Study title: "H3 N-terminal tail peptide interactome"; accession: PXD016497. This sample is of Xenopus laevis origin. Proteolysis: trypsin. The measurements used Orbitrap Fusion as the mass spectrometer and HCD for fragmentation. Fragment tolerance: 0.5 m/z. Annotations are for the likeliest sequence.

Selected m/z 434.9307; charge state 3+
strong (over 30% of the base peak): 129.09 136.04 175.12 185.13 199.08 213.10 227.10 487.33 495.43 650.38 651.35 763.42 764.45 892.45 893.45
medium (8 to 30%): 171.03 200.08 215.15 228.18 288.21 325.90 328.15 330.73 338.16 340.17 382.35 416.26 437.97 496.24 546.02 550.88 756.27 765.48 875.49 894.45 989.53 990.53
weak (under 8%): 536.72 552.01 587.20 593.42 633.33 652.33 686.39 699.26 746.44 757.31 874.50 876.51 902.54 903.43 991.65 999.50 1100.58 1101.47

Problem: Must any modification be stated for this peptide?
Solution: Nope.

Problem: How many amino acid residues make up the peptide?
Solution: Number of residues: 11.

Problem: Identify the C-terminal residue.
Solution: The residue is arginine (R).

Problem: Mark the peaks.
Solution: 175.12 (y1), 288.21 (y2), 416.26 (y3), 487.33 (y4), 650.38 (y5), 325.90 (y5^2), 763.42 (y6), 382.35 (y6^2), 892.45 (y7), 989.53 (y8), 495.43 (y8^2), 330.73 (y8^3), 546.02 (y9^2), 213.10 (b2), 633.33 (y5-NH3), 746.44 (y6-NH3), 874.50 (y7-H2O), 875.49 (y7-NH3), 437.97 (y7-H2O^2), 536.72 (y9-H2O^2), 593.42 (y10-H2O^2), 185.13 (a2), 136.04 (imm. Y), 651.35 (y5 13C), 764.45 (y6 13C), 876.51 (y7-NH3 13C), 893.45 (y7 13C)

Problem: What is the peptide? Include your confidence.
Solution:
* VLTPELYAKLR: 99%